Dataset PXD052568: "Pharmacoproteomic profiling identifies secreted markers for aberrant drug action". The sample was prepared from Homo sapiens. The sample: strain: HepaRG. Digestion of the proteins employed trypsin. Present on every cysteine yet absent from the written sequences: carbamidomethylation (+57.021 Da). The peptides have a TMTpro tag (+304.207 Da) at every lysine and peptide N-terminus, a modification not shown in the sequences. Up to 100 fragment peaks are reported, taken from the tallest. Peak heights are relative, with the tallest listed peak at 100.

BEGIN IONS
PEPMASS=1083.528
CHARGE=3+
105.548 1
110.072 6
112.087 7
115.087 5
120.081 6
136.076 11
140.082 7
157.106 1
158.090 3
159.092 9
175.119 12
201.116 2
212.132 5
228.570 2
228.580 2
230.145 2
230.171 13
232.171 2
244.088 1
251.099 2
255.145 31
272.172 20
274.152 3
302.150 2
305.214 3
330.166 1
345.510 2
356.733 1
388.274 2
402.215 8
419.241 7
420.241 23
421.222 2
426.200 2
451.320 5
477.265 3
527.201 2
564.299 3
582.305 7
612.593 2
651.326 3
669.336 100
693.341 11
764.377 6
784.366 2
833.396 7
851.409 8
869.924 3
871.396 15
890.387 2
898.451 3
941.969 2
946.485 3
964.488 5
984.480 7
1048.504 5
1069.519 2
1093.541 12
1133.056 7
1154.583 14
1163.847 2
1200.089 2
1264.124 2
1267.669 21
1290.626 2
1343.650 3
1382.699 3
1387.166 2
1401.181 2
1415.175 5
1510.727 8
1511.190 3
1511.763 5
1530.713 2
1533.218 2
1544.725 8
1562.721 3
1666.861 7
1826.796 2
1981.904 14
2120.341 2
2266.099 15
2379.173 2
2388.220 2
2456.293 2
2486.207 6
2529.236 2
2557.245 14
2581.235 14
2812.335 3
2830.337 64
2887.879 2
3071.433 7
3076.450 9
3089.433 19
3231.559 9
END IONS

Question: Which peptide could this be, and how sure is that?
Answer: {"DGSEASLEWSSERQDIAVISDSYFPR": 0.99}

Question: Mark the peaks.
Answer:
- 175.119: y1
- 272.172: y2
- 419.241: y3
- 582.305: y4
- 669.336: y5
- 784.366: y6
- 871.396: y7
- 984.480: y8
- 1154.583: y10
- 1267.669: y11
- 1382.699: y12
- 1666.861: y14
- 898.451: y15++
- 941.969: y16++
- 1415.175: y25++
- 420.241: b1
- 477.265: b2
- 564.299: b3
- 693.341: b4
- 764.377: b5
- 851.409: b6
- 964.488: b7
- 1093.541: b8
- 869.924: b13++
- 1981.904: b15
- 1133.056: b18++
- 1290.626: b21++
- 2830.337: b23
- 158.090: y1-NH3
- 255.145: y2-NH3
- 402.215: y3-NH3
- 651.326: y5-H2O
- 1069.519: y18-H2O++
- 833.396: b6-H2O
- 946.485: b7-H2O
- 2812.335: b23-H2O
- 330.166: SLE internal
- 112.087: imm(R-NH3)
- 120.081: imm(F)
- 136.076: imm(Y)
- 159.092: imm(W)
- 305.214: whole tag

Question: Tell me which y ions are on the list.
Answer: y1, y2, y3, y4, y5, y6, y7, y8, y10, y11, y12, y14, y15, y16 and y25.

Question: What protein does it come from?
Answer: Laminin subunit gamma-1 (LAMC1, P11047), residues 532 to 557.

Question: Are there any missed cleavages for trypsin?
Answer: Yes: after R13 (1 in all).

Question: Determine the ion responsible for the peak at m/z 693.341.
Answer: m/z 693.341: b4, the first 4 residues (DGSE), charge 1+.